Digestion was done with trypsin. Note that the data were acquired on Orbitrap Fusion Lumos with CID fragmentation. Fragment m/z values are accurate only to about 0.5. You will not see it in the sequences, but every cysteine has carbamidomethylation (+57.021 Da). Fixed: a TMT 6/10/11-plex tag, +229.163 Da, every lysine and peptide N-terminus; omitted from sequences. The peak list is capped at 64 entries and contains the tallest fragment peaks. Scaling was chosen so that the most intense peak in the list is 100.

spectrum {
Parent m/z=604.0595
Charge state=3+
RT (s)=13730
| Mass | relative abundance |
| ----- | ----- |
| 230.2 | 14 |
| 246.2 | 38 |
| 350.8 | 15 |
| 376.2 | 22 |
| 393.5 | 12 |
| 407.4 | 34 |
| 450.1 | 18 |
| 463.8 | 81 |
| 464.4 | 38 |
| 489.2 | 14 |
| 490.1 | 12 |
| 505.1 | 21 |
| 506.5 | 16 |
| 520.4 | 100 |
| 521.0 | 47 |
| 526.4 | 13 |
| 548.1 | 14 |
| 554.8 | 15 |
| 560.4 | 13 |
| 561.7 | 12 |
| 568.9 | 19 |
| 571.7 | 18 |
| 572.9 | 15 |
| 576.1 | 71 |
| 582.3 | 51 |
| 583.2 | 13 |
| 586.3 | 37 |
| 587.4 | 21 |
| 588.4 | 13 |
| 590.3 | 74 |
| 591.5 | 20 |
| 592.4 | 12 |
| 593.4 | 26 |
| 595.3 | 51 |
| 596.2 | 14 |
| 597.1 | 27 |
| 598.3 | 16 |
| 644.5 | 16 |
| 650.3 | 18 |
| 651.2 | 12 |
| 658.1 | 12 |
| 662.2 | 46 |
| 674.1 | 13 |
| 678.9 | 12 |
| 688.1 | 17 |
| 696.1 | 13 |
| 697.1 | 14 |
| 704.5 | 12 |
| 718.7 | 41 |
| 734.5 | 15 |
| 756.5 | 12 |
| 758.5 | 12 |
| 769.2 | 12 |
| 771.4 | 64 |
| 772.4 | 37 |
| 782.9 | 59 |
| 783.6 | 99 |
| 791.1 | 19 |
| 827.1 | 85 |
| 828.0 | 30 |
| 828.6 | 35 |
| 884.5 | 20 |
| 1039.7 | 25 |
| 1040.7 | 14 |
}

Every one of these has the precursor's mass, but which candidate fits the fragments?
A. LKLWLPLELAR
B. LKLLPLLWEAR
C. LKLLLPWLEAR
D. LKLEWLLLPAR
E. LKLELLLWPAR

Answer: C (LKLLLPWLEAR).

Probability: 0.99
Peak assignments:
246.2: y2
771.4: y6
884.5: y7
734.5: y10++
350.8: b2++
407.4: b3++
463.8: b4++
1039.7: b5
520.4: b5++
568.9: b6++
662.2: b7++
718.7: b8++
782.9: b9++
772.4: y6 isotope
1040.7: b5 isotope